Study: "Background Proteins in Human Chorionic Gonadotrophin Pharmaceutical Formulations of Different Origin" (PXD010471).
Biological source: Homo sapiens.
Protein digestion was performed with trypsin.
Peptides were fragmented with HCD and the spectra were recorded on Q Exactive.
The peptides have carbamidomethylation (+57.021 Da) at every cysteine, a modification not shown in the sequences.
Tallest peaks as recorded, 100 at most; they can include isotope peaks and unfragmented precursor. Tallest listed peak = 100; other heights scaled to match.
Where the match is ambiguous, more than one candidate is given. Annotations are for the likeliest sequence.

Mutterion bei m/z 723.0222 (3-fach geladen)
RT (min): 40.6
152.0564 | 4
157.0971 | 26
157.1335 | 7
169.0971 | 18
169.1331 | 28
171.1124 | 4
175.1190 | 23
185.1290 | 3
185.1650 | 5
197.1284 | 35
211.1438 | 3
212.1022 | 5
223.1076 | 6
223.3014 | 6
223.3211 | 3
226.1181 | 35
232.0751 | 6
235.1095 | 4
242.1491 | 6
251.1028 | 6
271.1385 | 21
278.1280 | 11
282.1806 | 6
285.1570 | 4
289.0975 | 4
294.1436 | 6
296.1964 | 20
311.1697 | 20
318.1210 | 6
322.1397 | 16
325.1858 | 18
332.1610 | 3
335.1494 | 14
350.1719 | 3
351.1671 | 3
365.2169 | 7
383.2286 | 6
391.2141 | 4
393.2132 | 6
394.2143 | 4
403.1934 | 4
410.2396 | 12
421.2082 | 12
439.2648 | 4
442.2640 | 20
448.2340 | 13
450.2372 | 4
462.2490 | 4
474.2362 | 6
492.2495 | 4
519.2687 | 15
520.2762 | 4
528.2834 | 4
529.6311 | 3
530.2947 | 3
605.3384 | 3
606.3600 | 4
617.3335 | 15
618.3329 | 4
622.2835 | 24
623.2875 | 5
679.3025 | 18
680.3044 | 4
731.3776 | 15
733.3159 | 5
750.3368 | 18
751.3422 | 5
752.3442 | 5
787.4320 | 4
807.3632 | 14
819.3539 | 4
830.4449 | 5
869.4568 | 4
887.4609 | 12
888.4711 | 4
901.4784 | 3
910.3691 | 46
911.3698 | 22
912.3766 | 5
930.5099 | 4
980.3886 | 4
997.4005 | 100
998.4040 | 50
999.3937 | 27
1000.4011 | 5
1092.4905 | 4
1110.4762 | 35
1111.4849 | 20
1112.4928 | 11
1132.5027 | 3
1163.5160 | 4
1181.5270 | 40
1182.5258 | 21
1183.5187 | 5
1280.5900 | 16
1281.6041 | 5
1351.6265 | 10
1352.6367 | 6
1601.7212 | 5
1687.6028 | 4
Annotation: y1 = 175.1190 | b3 = 311.1697 | y5 = 679.3025 | y4 = 519.2687 | y2 = 335.1494 | y6 = 807.3632 | y3 = 448.2340 | b4 = 410.2396 | y2-NH3 = 318.1210 | b4-NH3 = 393.2132 | b3-NH3 = 294.1436 | b8 = 830.4449 | y4 isotope = 520.2762 | y5 isotope = 680.3044
Plausible peptides:
#1 VNPVVSYAVALSCQCALCR, 85%
#2 VPNVVSYAVALSCQCALCR, 5%
These differ by one swap of neighbours.
Modifications: only the fixed ones
Molecular formula: C91H151N27O28S3
Theoretical neutral mass: 2166.0384 Da
Matched intensity: 14%
Cleavages seen: 9 of 18
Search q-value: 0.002
Precursor neutral mass: 2166.045 Da
Order not fixed by the main ion series: V1-P3, V5-A8, V9-C13